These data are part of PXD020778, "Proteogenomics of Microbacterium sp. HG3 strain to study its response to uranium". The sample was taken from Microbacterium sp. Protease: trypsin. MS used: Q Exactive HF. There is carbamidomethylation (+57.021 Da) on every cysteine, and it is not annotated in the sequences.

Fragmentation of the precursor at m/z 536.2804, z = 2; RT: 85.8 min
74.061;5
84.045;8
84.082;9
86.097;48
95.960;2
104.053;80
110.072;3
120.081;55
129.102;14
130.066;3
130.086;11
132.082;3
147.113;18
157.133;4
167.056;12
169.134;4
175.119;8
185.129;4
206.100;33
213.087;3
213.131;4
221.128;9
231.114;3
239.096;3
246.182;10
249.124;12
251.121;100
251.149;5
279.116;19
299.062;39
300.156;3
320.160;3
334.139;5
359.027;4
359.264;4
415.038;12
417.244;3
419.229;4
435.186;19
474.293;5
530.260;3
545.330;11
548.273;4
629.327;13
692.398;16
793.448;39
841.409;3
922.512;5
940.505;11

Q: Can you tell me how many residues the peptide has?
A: Number of residues: 9.

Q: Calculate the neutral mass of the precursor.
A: 1070.546 Da, obtained as 2 × (m/z − 1.00728).

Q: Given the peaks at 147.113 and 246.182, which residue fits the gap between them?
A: The gap comes to 99.069. The residue that fits is valine (V), residue mass 99.068.

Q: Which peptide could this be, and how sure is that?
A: MFTFADIVK
P(correct): 99%
Runners-up: none

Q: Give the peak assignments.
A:
74.061  T immonium
84.082  K-NH3 immonium
86.097  L/I immonium
104.053  M immonium
120.081  F immonium
129.102  y1-H2O
130.086  y1-NH3
147.113  y1
221.128  int(FT-CO)
231.114  int(FT-H2O)
246.182  y2
249.124  int(FT)
251.121  a2
279.116  b2
300.156  int(ADI)
320.160  int(TFA)
334.139  int(FAD)
359.264  y3
435.186  int(TFAD)
474.293  y4
545.330  y5
692.398  y6
793.448  y7
922.512  y8-H2O
940.505  y8

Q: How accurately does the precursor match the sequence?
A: -0.8 ppm, based on a calculated m/z of 536.2808.

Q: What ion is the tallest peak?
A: At m/z 251.121 the ion is a2, which denotes the first 2 residues (MF), charge 1+, minus CO.

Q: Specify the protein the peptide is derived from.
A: Flagellar motor switch protein FliG (fliG, A0AAD3ZYK3, Microbacterium maritypicum), residues 234 to 242.